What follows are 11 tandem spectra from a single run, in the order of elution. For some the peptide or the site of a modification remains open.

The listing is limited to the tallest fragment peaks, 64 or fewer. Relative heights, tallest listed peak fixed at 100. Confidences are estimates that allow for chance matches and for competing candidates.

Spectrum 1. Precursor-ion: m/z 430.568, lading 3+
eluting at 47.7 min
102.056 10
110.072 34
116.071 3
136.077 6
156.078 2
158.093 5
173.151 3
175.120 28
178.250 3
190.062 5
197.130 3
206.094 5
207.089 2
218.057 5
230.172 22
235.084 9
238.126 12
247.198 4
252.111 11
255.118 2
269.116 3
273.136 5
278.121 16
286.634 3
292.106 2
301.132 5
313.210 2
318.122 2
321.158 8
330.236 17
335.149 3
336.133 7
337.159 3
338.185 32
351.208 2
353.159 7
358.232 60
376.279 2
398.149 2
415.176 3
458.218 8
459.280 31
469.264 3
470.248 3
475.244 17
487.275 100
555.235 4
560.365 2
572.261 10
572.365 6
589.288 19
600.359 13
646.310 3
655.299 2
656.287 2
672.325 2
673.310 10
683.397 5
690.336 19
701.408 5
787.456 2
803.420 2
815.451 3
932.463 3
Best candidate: (tmt)-QEITNHYR
Confidence in the match: 99%
Could also be: none
Intensity explained: 84%; Species: Desulfitobacterium hafniense; Termini: one end was not made by the enzyme
Fragment ions: y1 (175.120), y2 (338.185), y3 (475.244), y3^2+ (238.126), y4 (589.288), y5 (690.336), y6 (803.420), y7 (932.463), b1 (358.232), b2 (487.275), b3 (600.359), b4 (701.408), b5 (815.451), y1-NH3 (158.093), y2-NH3 (321.158), y3-NH3 (458.218), y4-NH3 (572.261), y4-NH3^2+ (286.634), y5-H2O (672.325), y5-NH3 (673.310), y5-NH3^2+ (337.159), b2-H2O (469.264), b2-NH3 (470.248), b4-H2O (683.397), a1 (330.236), a2 (459.280), a3 (572.365), a5 (787.456), internal NH (252.111), internal HY-CO (273.136), internal HY (301.132), internal TNH-H2O (335.149), internal TNH (353.159), internal NHY (415.176), E immonium (102.056), H immonium (110.072), Y immonium (136.077), intact tag (230.172)

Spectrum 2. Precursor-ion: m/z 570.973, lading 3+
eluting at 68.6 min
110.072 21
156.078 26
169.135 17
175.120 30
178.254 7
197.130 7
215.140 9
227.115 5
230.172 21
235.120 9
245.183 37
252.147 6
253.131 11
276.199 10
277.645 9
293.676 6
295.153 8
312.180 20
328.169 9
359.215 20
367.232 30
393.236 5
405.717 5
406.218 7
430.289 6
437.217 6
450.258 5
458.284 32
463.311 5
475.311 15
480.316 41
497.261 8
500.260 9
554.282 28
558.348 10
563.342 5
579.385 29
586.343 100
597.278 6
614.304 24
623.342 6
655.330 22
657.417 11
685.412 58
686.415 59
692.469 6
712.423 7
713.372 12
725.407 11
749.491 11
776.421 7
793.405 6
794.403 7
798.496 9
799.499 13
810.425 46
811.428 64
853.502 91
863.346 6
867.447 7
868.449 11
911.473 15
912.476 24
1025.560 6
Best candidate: (tmt)-HLVIGVGC(triox)TGGQHR
Confidence in the match: 90%
Could also be: none
Intensity explained: 25%; Species: Desulfitobacterium hafniense
Fragment ions: y1 (175.120), y2 (312.180), y4 (497.261), y5 (554.282), y5^2+ (277.645), y6 (655.330), y6^2+ (328.169), y8 (863.346), b1 (367.232), b2 (480.316), b3 (579.385), b4 (692.469), b5 (749.491), y2-NH3 (295.153), H immonium (110.072), intact tag (230.172)

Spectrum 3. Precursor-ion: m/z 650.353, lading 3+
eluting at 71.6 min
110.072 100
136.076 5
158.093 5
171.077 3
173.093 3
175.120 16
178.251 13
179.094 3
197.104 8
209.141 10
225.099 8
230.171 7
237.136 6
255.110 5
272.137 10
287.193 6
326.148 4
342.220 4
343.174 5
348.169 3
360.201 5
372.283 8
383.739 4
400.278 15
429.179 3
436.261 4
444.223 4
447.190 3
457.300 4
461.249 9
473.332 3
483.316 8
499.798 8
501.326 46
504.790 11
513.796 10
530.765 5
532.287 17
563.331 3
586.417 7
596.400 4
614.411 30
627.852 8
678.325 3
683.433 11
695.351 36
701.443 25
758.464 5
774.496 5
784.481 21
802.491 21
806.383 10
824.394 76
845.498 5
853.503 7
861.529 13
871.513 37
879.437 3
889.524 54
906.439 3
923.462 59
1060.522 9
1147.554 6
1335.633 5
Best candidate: (tmt)-GITISTSHVEYATANR
Confidence in the match: 75%
Could also be: none
Fragment ions: y1 (175.120), y3 (360.201), y4 (461.249), y5 (532.287), y6 (695.351), y7 (824.394), y8 (923.462), y9 (1060.522), y9^2+ (530.765), y10 (1147.554), y12 (1335.633), b1 (287.193), b2 (400.278), b3 (501.326), b4 (614.411), b5 (701.443), b6 (802.491), b7 (889.524), b8^2+ (513.796), b9^2+ (563.331), b10^2+ (627.852), y1-NH3 (158.093), y2-NH3 (272.137), y3-NH3 (343.174), y4-NH3 (444.223), y6-NH3 (678.325), y7-H2O (806.383), y8-NH3 (906.439), b3-H2O (483.316), b4-H2O (596.400), b5-H2O (683.433), b6-H2O (784.481), b7-H2O (871.513), b8-H2O^2+ (504.790), a2 (372.283), a3 (473.332), a4 (586.417), a6 (774.496), a7 (861.529), internal AT (173.093), internal SH-CO (197.104), internal HV-CO (209.141), internal SH (225.099), internal HV (237.136), internal TSH (326.148), H immonium (110.072), Y immonium (136.076), intact tag (230.171)

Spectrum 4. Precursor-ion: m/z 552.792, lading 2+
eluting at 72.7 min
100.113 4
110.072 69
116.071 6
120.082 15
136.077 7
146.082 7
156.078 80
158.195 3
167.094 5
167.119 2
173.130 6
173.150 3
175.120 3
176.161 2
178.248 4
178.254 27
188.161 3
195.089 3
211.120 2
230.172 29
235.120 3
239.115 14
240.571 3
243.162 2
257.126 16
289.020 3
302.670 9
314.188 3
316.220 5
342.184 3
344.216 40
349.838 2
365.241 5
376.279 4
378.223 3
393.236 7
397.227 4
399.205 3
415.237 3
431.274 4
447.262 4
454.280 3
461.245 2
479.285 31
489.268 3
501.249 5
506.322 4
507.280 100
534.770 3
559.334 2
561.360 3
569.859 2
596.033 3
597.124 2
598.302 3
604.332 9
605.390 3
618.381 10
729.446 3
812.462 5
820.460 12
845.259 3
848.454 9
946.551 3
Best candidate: (tmt)-NYPPFTH
Confidence in the match: 90%
Could also be: none
Intensity explained: 70%; Species: Desulfitobacterium hafniense; Termini: one end was not made by the enzyme
Fragment ions: y1 (156.078), y2 (257.126), y4 (501.249), y5 (598.302), b1 (344.216), b2 (507.280), b3 (604.332), b5 (848.454), y2-H2O (239.115), b2-H2O (489.268), a1 (316.220), a2 (479.285), a5 (820.460), internal PPF (342.184), H immonium (110.072), F immonium (120.082), Y immonium (136.077), intact tag (230.172)

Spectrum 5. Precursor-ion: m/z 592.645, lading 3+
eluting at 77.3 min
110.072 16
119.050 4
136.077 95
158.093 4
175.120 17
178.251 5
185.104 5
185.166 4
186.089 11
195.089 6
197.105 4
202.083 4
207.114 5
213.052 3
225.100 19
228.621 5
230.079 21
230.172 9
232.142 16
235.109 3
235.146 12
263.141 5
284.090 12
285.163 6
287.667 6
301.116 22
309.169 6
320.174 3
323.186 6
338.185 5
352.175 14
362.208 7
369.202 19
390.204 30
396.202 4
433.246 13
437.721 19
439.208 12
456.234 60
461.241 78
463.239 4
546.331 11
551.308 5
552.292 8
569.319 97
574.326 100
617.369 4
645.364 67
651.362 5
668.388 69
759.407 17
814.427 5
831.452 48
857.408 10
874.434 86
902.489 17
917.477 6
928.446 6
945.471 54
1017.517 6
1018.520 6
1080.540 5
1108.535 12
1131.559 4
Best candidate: (tmt)-C(cam)ALANDAYVLSHGR
Confidence in the match: 99%
Could also be: none
Intensity explained: 94%; Species: Desulfitobacterium hafniense; Termini: one end was not made by the enzyme
Fragment ions: y1 (175.120), y2 (232.142), y3 (369.202), y3^2+ (185.104), y4 (456.234), y4^2+ (228.621), y5 (569.319), y5^2+ (285.163), y6 (668.388), y7 (831.452), y8 (902.489), y9 (1017.517), y10 (1131.559), b1 (390.204), b2 (461.241), b3 (574.326), b4 (645.364), b5 (759.407), b6 (874.434), b7 (945.471), b8 (1108.535), y1-NH3 (158.093), y3-NH3 (352.175), y4-NH3 (439.208), y5-H2O (551.308), y5-NH3 (552.292), y6-NH3 (651.362), y7-NH3 (814.427), b6-NH3 (857.408), b7-NH3 (928.446), a1 (362.208), a2 (433.246), a3 (546.331), a4 (617.369), a7 (917.477), a8 (1080.540), internal AN (186.089), internal HG (195.089), internal SH-CO (197.105), internal ND-CO (202.083), internal AY-CO (207.114), internal SH (225.100), internal ND (230.079), internal AY (235.109), internal YV-CO (235.146), internal YV (263.141), internal AND (301.116), internal LSH-H2O (320.174), internal LSH (338.185), H immonium (110.072), Y immonium (136.077), intact tag (230.172), y9 isotope (1018.520)

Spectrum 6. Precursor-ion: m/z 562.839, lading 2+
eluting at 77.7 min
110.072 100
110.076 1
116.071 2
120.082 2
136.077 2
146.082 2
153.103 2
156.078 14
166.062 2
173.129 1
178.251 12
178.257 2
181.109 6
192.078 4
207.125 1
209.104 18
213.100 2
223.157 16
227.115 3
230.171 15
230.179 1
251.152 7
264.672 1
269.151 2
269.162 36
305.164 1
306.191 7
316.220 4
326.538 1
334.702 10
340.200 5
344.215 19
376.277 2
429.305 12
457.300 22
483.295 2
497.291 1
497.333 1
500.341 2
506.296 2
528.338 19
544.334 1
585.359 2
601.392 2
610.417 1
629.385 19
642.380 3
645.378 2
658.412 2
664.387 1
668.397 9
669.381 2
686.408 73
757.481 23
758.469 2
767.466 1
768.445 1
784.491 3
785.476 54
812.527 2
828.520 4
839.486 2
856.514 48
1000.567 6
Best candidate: (tmt)-NIATGVAHI
Confidence in the match: 99%
Could also be: none
Intensity explained: 80%; Species: Desulfitobacterium hafniense; Termini: one end was not made by the enzyme
Fragment ions: y2 (269.162), y3 (340.200), b1 (344.215), b2 (457.300), b3 (528.338), b4 (629.385), b5 (686.408), b6 (785.476), b7 (856.514), b8^2+ (497.291), y2-H2O (251.152), b5-H2O (668.397), b5-NH3 (669.381), b6-H2O (767.466), b6-NH3 (768.445), b7-NH3 (839.486), a1 (316.220), a2 (429.305), a3 (500.341), a4 (601.392), a5 (658.412), a6 (757.481), a7 (828.520), internal AH-CO (181.109), internal AH (209.104), H immonium (110.072), intact tag (230.171)

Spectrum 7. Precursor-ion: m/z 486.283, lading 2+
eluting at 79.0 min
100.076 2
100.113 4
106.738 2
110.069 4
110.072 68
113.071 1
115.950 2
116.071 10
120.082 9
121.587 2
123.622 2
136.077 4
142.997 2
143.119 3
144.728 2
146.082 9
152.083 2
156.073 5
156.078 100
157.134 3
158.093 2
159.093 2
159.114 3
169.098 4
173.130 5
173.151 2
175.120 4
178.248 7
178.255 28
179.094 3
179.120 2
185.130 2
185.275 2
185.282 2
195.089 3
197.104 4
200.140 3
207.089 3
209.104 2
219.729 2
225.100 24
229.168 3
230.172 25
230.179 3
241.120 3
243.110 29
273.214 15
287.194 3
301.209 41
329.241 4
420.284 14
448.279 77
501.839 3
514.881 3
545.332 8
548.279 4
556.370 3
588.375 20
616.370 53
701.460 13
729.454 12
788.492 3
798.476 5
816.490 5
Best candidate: (tmt)-AFPALSH
Confidence in the match: 95%
Could also be: none
Intensity explained: 77%; Species: Desulfitobacterium hafniense; Termini: one end was not made by the enzyme
Fragment ions: y1 (156.078), y2 (243.110), b1 (301.209), b2 (448.279), b3 (545.332), b4 (616.370), b5 (729.454), b6 (816.490), y2-H2O (225.100), b6-H2O (798.476), a1 (273.214), a2 (420.284), a4 (588.375), a5 (701.460), a6 (788.492), internal AL-CO (157.134), internal PA (169.098), internal AL (185.130), H immonium (110.072), F immonium (120.082), intact tag (230.172)

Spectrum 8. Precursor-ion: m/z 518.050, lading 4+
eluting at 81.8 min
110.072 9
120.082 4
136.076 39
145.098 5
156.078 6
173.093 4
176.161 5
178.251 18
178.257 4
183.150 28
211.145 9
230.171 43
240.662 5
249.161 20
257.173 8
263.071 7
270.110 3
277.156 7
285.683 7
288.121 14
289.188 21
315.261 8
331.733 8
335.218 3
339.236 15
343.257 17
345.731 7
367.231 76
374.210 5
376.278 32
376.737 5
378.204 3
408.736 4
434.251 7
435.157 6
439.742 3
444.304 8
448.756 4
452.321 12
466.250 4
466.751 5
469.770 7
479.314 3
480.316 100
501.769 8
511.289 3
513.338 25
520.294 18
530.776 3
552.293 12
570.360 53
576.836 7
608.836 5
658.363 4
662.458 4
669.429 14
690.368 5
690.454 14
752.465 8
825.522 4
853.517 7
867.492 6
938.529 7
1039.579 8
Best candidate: (tmt)-HIPIYITADM(ox)VGHK(tmt)
Confidence in the match: 75%
Could also be: none
Fragment ions: y1 (376.278), y2 (513.338), y2^2+ (257.173), y3 (570.360), y3^2+ (285.683), y4 (669.429), y4^2+ (335.218), y5^2+ (408.736), y6^2+ (466.250), y7^2+ (501.769), y8^2+ (552.293), y9^2+ (608.836), y10^2+ (690.368), b1 (367.231), b2 (480.316), b2^2+ (240.662), b3^2+ (289.188), b4 (690.454), b4^2+ (345.731), b5 (853.517), y5-CH4SO (752.465), y5-CH4SO^2+ (376.737), y6-CH4SO (867.492), y6-CH4SO^2+ (434.251), y7-CH4SO (938.529), y7-CH4SO^2+ (469.770), y8-CH4SO (1039.579), y8-CH4SO^2+ (520.294), y9-CH4SO^2+ (576.836), a1 (339.236), a2 (452.321), a4 (662.458), a5 (825.522), internal TA-CO (145.098), internal TA (173.093), internal IP-CO (183.150), internal IP (211.145), internal IY-CO (249.161), internal DM(ox) (263.071), internal TAD-H2O (270.110), internal IY (277.156), internal TAD (288.121), internal PIY (374.210), internal YIT (378.204), internal TADM(ox) (435.157), H immonium (110.072), Y immonium (136.076), intact tag (230.171), y6^2+ isotope (466.751)

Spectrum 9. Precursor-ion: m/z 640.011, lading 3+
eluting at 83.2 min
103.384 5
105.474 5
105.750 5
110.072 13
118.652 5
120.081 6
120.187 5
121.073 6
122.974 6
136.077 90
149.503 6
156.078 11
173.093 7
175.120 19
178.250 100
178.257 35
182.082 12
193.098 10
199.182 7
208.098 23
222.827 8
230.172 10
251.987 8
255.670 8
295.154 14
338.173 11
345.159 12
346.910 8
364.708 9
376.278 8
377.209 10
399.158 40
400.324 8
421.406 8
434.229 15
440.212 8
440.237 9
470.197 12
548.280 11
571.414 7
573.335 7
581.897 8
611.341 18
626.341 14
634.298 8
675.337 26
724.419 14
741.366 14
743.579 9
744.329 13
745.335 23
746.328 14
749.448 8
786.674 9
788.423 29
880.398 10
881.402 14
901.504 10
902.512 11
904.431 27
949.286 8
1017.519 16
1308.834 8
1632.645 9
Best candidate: (tmt)-M(ox)GP(ox)QILIYDSVQHR
Confidence in the match: 75%
Could also be: none
Fragment ions: y1 (175.120), y3 (440.237), y5 (626.341), y6 (741.366), y7 (904.431), y8 (1017.519), b1 (377.209), b2 (434.229), b4 (675.337), b5 (788.423), b6 (901.504), y2-NH3 (295.154), b4-CH4SO (611.341), b5-CH4SO (724.419), H immonium (110.072), Y immonium (136.077), intact tag (230.172), b6 isotope (902.512)

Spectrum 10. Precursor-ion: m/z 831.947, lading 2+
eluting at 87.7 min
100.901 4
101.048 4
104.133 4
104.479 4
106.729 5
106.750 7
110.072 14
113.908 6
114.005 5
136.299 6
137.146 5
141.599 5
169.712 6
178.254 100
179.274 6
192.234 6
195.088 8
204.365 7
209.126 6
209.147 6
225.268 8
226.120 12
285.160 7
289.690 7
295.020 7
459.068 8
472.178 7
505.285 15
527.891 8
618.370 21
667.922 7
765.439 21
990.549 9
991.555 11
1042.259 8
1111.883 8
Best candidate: (tmt)-SSTIFPQM(ox)VGHTI
Confidence in the match: 60%
Could also be: none
Fragment ions: b3 (505.285), b4 (618.370), b5 (765.439), b7 (990.549), H immonium (110.072), b7 isotope (991.555)

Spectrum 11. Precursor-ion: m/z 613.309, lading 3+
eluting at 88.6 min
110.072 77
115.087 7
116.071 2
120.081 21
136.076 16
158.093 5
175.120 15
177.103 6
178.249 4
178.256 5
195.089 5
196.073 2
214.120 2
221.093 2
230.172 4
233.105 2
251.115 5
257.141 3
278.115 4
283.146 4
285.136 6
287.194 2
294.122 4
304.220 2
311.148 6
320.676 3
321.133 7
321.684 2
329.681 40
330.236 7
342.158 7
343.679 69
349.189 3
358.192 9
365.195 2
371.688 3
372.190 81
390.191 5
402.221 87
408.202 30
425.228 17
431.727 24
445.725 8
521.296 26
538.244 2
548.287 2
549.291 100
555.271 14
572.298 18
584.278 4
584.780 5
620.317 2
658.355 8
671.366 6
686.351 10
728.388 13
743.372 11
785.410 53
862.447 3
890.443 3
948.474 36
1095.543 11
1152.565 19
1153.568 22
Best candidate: (tmt)-GDFHGFYGGVFPH(ox)R
Confidence in the match: 65%
Could also be: (tmt)-GDFHGFYGGVFP(ox)HR, probability 5%
These differ only in where the modification sits.
Fragment ions, taking the likeliest candidate: y1 (175.120), y3 (425.228), y4 (572.298), y5 (671.366), y6 (728.388), y7 (785.410), y8 (948.474), y9 (1095.543), y10 (1152.565), b1 (287.194), b2 (402.221), b3 (549.291), b4 (686.351), b4^2+ (343.679), b5 (743.372), b5^2+ (372.190), b6 (890.443), b6^2+ (445.725), b9^2+ (584.278), y1-NH3 (158.093), y2-NH3 (311.148), y3-NH3 (408.202), y4-NH3 (555.271), a3 (521.296), a4 (658.355), a6 (862.447), internal HG (195.089), internal GGV (214.120), internal YG (221.093), internal PH(ox) (251.115), internal FH-CO (257.141), internal YGG (278.115), internal FH (285.136), internal FHG (342.158), H immonium (110.072), F immonium (120.081), Y immonium (136.076), intact tag (230.172), b9^2+ isotope (584.780), y10 isotope (1153.568)

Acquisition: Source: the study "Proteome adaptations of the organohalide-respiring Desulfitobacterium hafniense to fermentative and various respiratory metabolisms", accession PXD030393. Sample from Desulfitobacterium hafniense DCB-2. Desulfitobacterium hafniense strain DCB-2 was grown in six conditions (pyruvate fermentation and five respiratory combinations of electron donors: pyruvate, lactate, H2; and acceptors: fumarate, the organohalide 3-chloro-4-hydroxyphenylacetate) to identify proteins linked to each energy metabolism. Triplicate cultures (18 samples) were split over two TMT10plex sets with a pooled bridge channel, each set fractionated into 12 OFF-Gel fractions. Recorded for this sample: strain: DCB-2; material: cells; extract: OFF-Gel peptide fraction; fraction: 10. The proteins underwent trypsin digestion. Fragment spectra were generated by HCD and measured on Orbitrap Fusion Lumos.